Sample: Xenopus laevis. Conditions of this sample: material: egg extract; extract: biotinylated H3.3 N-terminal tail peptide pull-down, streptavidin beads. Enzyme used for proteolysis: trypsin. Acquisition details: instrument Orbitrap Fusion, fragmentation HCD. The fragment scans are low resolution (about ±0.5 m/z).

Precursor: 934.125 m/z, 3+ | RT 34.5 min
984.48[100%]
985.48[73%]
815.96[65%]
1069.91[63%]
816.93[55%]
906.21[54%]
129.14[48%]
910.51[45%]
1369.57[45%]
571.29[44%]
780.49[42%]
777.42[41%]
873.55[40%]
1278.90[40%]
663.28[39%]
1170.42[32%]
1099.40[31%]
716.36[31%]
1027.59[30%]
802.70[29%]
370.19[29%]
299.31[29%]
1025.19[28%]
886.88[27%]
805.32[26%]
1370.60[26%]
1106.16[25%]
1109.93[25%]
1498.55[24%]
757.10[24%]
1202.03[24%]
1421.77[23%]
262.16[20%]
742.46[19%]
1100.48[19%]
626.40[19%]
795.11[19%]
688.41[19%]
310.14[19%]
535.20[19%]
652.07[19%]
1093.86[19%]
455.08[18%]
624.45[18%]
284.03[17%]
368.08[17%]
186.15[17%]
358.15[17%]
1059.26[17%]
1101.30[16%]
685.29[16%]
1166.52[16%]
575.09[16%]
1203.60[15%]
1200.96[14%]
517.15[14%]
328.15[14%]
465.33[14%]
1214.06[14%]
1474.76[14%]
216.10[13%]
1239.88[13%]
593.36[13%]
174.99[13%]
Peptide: LANVHQATSENHEQAADPAIQALESR
Confidence: almost certain
Chemical formula: C116H186N38O43; Calculated monoisotopic mass: 2799.3536 Da; Explained intensity: 44%; Bonds covered: 13 of 25; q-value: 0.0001; Measured neutral mass: 2799.353 Da; Residues the ladder does not order: L1-V4, T8-H12, P18-Q21, A22-E24
Assignments: y1 (174.99), y2 (262.16), b7^2 (368.08), a4 (370.19), b5-18 or b10-18^2 (517.15), b5 (535.20), y5 (575.09), b12^2 (652.07), b6 (663.28), y13^2 or y6-18 (685.29), b13^2 (716.36), b14^2 (780.49), b15^2 (815.96), y9 (984.48), y9 M+1 (985.48), y20^2 (1069.91), y10 (1099.40), y10 M+1 (1100.48), y11 (1170.42), y22^2 (1202.03), y13 (1369.57), y13 M+1 (1370.60), y14 (1498.55)